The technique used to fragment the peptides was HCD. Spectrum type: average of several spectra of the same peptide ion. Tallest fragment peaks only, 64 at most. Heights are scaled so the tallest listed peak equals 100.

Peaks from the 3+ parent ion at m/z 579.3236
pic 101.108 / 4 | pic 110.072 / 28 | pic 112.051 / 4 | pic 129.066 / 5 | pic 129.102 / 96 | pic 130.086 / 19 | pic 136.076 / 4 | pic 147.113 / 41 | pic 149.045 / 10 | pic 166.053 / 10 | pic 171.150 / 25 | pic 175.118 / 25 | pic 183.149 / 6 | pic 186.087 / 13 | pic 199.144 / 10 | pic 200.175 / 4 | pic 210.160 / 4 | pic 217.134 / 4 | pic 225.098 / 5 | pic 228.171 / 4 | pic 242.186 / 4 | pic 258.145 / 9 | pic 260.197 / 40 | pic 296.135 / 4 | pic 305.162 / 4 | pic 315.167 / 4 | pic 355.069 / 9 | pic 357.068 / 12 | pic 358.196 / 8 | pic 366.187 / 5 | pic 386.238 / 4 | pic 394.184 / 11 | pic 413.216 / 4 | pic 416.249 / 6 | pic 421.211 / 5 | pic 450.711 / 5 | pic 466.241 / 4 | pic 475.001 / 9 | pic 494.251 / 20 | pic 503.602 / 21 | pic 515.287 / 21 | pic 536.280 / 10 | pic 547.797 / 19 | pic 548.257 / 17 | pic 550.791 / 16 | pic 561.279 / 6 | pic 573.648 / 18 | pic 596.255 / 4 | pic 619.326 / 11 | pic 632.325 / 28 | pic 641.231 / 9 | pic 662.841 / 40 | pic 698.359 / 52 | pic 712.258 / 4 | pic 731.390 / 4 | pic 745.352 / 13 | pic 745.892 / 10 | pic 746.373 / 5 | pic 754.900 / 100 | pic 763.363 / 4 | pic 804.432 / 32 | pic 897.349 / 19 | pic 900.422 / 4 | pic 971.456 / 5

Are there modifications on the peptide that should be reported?
Nope.

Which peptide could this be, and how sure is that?
KVIASHIGTNPETGRR, probability 99%

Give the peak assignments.
ion	m/z
a1	101.108
H immonium	110.072
y1	175.118
a2	200.175
b2-H2O	210.160
b2	228.171
internal ASH	296.135
y6²⁺	358.196
y9²⁺	494.251
y14³⁺	503.602
y10²⁺	550.791
p-NH3³⁺	573.648
y11²⁺	619.326
y12²⁺	662.841
y13²⁺	698.359
y14-H2O²⁺	745.892
y14²⁺	754.900
y15²⁺	804.432